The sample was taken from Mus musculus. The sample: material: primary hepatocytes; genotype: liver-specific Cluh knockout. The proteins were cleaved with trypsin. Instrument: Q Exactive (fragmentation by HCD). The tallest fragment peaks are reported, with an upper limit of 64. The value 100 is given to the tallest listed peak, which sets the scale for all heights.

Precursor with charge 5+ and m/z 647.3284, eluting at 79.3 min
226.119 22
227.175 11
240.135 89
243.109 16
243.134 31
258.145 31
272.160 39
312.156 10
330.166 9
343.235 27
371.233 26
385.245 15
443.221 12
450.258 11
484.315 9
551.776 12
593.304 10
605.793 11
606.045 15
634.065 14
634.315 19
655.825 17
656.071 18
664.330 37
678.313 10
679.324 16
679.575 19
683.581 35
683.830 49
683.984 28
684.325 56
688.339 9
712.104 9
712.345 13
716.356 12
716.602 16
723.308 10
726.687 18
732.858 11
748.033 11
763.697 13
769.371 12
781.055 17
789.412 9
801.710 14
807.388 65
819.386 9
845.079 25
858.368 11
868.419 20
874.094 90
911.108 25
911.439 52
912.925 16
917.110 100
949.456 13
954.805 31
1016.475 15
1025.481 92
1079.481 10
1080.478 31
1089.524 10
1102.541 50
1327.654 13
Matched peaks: 917.110 y25 3+, 1025.481 y19 2+, 874.094 y24 3+, 240.135 b3-H2O, 807.388 y22 3+, 684.325 y19 3+ isotope, 1102.541 y10, 272.160 internal SAL, 664.330 y12 2+, 243.134 internal IE, 258.145 b3, 954.805 y26 3+, 683.984 y19 3+, 343.235 a4, 371.233 b4, 845.079 y23 3+, 226.119 internal PQ, 726.687 y20 3+, 243.109 internal NQ, 912.925 y17 2+, 1016.475 y19-H2O 2+, 385.245 internal SALI, 1327.654 y12, 443.221 y12 3+, 551.776 y10 2+, 769.371 y21 3+, 732.858 y13 2+, 227.175 internal LI, 450.258 y4, 1089.524 y20 2+, 312.156 internal IES-H2O, 330.166 internal IES, 789.412 y7, 484.315 b5
Peptide candidates:
- VSALIESLNQKPQSTGDHPQPTDTTHTTTK (high, 99%)
Modified residues: none | Chemical formula: C136H222N40O51 | Calculated mass: 3231.6008 Da | Precursor error: +1.5 ppm | Explained intensity: 66% | Cleavages seen: 15 of 29 | Protein's organism: Mus musculus | Observed mass: 3231.606 Da | Order taken from the database: V1-A3, P12-Q13, S14-D17, P19-Q20, P21-D23, T24-H26, T27-K30